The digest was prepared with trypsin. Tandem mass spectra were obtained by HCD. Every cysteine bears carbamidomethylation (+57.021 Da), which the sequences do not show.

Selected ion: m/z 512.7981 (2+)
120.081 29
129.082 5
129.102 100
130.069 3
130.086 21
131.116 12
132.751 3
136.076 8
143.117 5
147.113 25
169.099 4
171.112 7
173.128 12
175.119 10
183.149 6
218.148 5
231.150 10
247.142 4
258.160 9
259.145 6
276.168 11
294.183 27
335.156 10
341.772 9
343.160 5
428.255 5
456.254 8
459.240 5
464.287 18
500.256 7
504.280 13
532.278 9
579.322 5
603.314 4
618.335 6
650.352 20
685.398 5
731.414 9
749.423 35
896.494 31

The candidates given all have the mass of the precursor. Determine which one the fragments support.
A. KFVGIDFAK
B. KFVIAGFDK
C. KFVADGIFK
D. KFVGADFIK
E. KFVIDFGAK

Final answer: C, KFVADGIFK.

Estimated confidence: very high, 99%
Peak annotations:
120.081 → F immonium
129.102 → y1-H2O
130.086 → y1-NH3
143.117 → internal VA-CO
147.113 → y1
171.112 → internal VA
258.160 → b2-H2O
259.145 → b2-NH3
276.168 → b2
294.183 → y2
343.160 → internal VADG
464.287 → y4
504.280 → parent-NH3++
579.322 → y5
618.335 → b6
650.352 → y6
731.414 → b7
749.423 → y7
896.494 → y8